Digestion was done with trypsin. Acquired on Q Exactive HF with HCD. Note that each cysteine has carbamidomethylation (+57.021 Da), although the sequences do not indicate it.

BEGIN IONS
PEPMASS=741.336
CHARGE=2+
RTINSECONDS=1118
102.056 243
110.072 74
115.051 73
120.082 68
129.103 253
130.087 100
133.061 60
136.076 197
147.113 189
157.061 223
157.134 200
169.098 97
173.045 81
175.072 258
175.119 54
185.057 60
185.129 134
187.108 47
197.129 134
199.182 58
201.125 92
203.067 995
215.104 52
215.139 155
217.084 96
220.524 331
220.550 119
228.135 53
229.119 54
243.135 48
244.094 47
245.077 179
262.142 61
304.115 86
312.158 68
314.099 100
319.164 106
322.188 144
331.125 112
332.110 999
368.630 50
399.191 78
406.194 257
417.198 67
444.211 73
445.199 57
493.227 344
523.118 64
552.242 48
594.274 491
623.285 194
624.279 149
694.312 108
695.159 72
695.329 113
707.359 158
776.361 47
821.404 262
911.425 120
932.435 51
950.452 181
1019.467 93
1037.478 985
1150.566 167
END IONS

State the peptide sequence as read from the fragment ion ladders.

The neutral mass calculated from the precursor m/z 741.336 and charge 2+ is 1480.657 Da.

y series read C-terminus first; origin at water plus a proton (19.018):
y1 147.113: +128.095 = K
y2 262.142: +115.029 = D
y3 319.164: +57.022 = G
y4 406.194: +87.030 = S
y5 493.227: +87.033 = S
y6 594.274: +101.047 = T
y7 707.359: +113.085 = L/I
y8 821.404: +114.045 = N
y9 950.452: +129.048 = E
y10 1037.478: +87.026 = S
y11 1150.566: +113.088 = L/I
Subtracting the last y ion from MH+: 331.10 = residues not identified by this step

b series (read from the N-terminus; start 1.007, a proton):
b2 203.067: +202.060 = possibly A + M, or D + S (order not shown)
b3 332.110: +129.043 = E
b4 445.199: +113.089 = L/I

Sequence with mass gaps: (202.060 Da)ELSENLTSSGDK. Leu and Ile weigh the same, so both are written L.

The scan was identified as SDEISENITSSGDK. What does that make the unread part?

202.060 Da is SD, whose residues add up to 202.059.
Total: 1480.653 Da calculated, 1480.657 Da from the precursor.

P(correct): 99%
Peak annotations: 332.11 (b3), 203.07 (b2), 1037.48 (y10), 594.27 (y6), 493.23 (y5), 821.40 (y8), 175.07 (a2), 406.19 (y4), 129.10 (y1-H2O), 102.06 (immonium E), 147.11 (y1), 950.45 (y9), 245.08 (int(DE)), 1150.57 (y11), 707.36 (y7), 215.14 (int(IT)), 197.13 (int(IT-H2O)), 331.13 (int(SEN)), 319.16 (y3), 130.09 (y1-NH3), 314.10 (b3-H2O), 217.08 (int(SE)), 1019.47 (y10-H2O), 201.13 (int(IS)), 304.12 (a3), 444.21 (int(ISEN)), 417.20 (a4), 262.14 (y2), 185.06 (b2-H2O), 445.20 (b4), 228.14 (int(NI)), 932.44 (y9-H2O), 243.14 (int(EI)), 244.09 (int(EN))